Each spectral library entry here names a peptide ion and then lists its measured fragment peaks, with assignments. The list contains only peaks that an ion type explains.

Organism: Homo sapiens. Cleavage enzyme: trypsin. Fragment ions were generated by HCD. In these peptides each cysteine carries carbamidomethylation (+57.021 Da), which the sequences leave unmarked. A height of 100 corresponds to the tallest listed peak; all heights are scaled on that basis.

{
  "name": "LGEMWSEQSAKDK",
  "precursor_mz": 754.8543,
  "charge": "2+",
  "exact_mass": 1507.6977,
  "Mz": [102.055, 104.053, 129.102, 130.086, 147.112, 159.091, 171.112, 187.071, 244.128, 262.139, 300.154, 318.110, 390.234, 431.194, 461.270, 539.760, 548.302, 589.277, 605.281, 617.275, 676.359, 698.310, 746.347, 805.407, 892.433, 1078.513, 1209.548],
  "rel_int": [27.4, 10.9, 100.0, 15.0, 31.0, 20.8, 33.4, 8.7, 9.4, 27.3, 91.3, 15.5, 13.4, 16.6, 12.6, 9.5, 16.1, 12.8, 5.6, 11.2, 15.3, 13.3, 11.9, 19.4, 72.7, 61.3, 11.2],
  "assignment": ["Imm-E", "Imm-M", "y1-H2O", "y1-NH3", "y1", "Imm-W", "b2", "int(GE)", "y2-H2O", "y2", "b3", "int(GEM)", "y3", "b4", "y4", "y9²⁺", "y5", "a5", "y10²⁺", "b5", "y6", "y12²⁺", "parent-NH3²⁺", "y7", "y8", "y9", "y10"]
}
Certainty: 99%